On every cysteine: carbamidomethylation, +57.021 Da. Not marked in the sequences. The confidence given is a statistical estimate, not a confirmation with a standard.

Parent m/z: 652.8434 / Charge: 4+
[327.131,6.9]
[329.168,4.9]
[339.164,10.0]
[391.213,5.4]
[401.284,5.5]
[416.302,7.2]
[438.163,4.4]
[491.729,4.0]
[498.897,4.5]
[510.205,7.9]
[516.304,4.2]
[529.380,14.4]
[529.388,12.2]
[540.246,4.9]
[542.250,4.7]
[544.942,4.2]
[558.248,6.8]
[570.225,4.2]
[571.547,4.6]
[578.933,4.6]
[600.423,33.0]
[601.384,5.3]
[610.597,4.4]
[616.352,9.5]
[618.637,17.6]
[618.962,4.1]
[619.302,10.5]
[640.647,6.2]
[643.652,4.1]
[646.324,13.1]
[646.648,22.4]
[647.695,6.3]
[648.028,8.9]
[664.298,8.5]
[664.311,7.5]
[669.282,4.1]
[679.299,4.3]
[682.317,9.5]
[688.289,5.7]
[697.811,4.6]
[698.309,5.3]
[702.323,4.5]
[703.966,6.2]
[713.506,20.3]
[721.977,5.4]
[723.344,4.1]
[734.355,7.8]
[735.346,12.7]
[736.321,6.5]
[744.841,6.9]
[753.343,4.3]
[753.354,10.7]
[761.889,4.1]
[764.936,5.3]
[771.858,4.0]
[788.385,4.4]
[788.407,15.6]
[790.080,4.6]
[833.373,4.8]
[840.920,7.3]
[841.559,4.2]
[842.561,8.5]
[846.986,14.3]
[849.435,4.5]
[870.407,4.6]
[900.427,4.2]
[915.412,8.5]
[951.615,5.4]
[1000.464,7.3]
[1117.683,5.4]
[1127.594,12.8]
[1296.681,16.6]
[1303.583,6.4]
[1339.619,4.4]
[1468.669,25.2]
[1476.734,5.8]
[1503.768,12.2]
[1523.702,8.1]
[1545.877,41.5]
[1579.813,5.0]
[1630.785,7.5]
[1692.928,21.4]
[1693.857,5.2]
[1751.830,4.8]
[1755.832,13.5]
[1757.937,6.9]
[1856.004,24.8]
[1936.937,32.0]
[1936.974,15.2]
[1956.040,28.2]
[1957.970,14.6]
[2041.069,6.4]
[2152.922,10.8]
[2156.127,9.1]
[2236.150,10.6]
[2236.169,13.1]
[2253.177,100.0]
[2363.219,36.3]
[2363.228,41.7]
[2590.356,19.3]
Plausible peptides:
- QVQPDNAYFGEKDFQQLAIIRK (prob. 99%)
Modifications: none
Explained intensity: 39%
Cleavages seen: 13 of 21
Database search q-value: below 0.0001
Source protein: Pantothenate synthetase (panC, A0A3M7TJQ2)
Residues: 140-161
Organism: Chryseobacterium nematophagum
Neutral mass: 2607.344 Da
Peak assignments: 2253.177 [y19]; 1545.877 [y13]; 2363.219 [y20-18]; 600.423 [y5]; 1856.004 [y15]; 1692.928 [y14]; 713.506 [y6]; 529.380 [y4]; 846.986 [y14^2+]; 735.346 [b7-18]; 753.354 [b7]; 2236.150 [y19-17]; 339.164 [b3-17]; 616.352 [y10^2+]; 682.317 [b6]; 2156.127 [y18]; 664.311 [b6-18]; 416.302 [y3]; 327.131 [internal PDN]; 736.321 [b7-17]; 2041.069 [y17]; 764.936 [y13-17^2+]; 841.559 [y7]

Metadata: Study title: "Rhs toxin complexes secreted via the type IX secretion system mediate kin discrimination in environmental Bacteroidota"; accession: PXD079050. This one is from Chryseobacterium nematophagum. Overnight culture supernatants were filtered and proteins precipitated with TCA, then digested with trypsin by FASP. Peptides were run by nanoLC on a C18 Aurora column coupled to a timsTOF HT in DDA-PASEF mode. The sample: material: culture supernatant (secreted proteins); time: overnight culture; extract: TCA precipitation. Protease: trypsin. The mass spectrometer used for acquisition was timsTOF HT.